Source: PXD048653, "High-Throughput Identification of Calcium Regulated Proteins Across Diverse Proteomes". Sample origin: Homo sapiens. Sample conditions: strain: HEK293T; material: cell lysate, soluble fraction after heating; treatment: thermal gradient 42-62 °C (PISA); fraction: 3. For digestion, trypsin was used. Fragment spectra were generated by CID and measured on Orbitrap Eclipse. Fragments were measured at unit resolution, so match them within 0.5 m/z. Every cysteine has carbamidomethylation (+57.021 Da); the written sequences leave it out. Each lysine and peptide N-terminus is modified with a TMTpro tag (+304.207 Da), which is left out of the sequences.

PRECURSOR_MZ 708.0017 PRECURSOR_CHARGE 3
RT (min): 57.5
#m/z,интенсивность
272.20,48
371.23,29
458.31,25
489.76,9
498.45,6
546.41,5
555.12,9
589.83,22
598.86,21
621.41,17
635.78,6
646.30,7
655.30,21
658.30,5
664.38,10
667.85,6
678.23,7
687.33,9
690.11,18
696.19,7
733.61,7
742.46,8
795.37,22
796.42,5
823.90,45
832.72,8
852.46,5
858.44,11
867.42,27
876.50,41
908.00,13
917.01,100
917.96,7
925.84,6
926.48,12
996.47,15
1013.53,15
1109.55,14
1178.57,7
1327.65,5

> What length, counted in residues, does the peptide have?
Number of residues: 17.

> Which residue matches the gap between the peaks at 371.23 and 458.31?
The gap amounts to 87.08; the matching residue is serine (S) at residue mass 87.03.

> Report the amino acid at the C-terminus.
It is arginine (R).

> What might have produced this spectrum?
DESTDSGLSMSSYSVPR 99%

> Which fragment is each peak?
917.01 b15-H2O++, 272.20 y2+, 823.90 b13-H2O++, 876.50 b14++, 371.23 y3+, 867.42 b14-H2O++, 458.31 y4+, 589.83 b9-H2O++, 795.37 y7+, 598.86 b9++, 655.30 b10-H2O++, 621.41 y5+, 1013.53 y9+, 996.47 b7+, 1109.55 b8+, 926.48 y8+, 664.38 b10++, 742.46 b12-H2O++, 832.72 b13++, 1178.57 b9-H2O+, 925.84 b15++, 498.45 y9-H2O++, 635.78 y12++, 1327.65 b10+, 852.46 b5+, 796.42 y7+ isotope, 546.41 b8-H2O++